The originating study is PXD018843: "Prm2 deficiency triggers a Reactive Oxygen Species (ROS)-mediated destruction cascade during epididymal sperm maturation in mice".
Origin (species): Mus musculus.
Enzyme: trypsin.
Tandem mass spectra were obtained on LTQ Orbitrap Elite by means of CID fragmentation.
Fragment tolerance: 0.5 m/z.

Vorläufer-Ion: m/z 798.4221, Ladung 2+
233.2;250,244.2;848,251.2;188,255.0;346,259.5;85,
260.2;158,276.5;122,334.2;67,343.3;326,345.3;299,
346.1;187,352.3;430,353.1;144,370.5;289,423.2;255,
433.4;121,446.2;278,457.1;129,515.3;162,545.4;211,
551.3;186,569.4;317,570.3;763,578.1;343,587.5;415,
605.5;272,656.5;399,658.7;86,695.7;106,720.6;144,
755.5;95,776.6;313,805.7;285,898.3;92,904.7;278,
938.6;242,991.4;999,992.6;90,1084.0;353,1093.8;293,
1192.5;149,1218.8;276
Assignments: 244.2: y2, 343.3: y3, 545.4: y5, 658.7: y6, 805.7: y7, 904.7: y8, 991.4: y9, 605.5: b5, 938.6: b8, 587.5: b5-H2O, 992.6: y9 iso1
Peptide call: EFQSLSVFIDSVPK
How sure: almost certain, 99%
Alternatives: none
Modified residues: none
Molecular formula: C74H114N16O23
Precursor mass error: +3.4 ppm
Share of listed intensity explained: 36%
Bonds covered: 7 of 13
Measured neutral mass: 1594.830 Da
Order not fixed by the main ion series: E1-L5, D10-S11, P13-K14